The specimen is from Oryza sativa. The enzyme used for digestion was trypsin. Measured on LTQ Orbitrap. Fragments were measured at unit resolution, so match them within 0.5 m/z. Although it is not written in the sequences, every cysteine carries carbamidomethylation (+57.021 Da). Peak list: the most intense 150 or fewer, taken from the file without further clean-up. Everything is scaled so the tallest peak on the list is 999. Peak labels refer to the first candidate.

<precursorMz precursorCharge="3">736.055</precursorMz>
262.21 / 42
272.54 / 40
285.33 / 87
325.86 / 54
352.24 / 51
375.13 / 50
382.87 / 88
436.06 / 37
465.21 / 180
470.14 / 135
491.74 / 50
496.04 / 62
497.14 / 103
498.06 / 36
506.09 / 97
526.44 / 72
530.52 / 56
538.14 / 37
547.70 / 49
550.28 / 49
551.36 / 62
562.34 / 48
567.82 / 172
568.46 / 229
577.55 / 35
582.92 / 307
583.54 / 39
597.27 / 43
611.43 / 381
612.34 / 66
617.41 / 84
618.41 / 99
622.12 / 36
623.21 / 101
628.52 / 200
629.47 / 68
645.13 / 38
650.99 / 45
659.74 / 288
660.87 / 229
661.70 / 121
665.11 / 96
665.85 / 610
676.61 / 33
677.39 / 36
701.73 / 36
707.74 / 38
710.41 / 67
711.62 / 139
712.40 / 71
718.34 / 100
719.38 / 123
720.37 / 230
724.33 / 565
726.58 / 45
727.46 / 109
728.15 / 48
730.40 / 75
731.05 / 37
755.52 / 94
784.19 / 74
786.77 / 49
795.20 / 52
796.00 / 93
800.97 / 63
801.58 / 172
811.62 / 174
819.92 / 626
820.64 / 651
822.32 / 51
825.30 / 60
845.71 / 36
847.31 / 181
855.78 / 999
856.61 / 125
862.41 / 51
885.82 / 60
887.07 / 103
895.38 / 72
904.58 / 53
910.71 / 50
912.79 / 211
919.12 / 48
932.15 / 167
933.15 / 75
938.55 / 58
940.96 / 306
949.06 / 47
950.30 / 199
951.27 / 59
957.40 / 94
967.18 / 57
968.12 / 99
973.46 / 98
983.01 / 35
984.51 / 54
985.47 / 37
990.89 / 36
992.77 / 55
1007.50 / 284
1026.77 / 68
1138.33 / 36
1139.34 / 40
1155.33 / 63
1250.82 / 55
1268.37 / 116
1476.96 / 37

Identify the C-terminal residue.
Arginine, R.

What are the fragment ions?
y2 +SR 262.21, y6 617.41, y8 +AI 801.58, y9 +H 938.55, y9++ 470.14, y11++ +II 582.92, y12++ +G 611.43, y14++ +TV 711.62, y16++ +CG 819.92, y17++ +A 855.78, y18++ +N 912.79, y19++ +G 940.96, y20+++ +I 665.85, b5 497.14, b6 +A 568.46, b15 1476.96, b20++ 973.46, y19-H2O++ 932.15, b6-NH3 551.36, b7-H2O 710.41, b5 isotope 498.06

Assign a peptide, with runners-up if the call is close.
1. [Gln->pyro-Glu]-QTIGNACGTVGIIHAIGNALSR	99%

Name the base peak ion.
m/z 855.78, ion y17++, the last 17 residues (ACGTVGIIHAIGNALSR), charge 2+.

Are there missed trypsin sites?
No site was missed.

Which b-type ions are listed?
b5, b6, b15 and b20.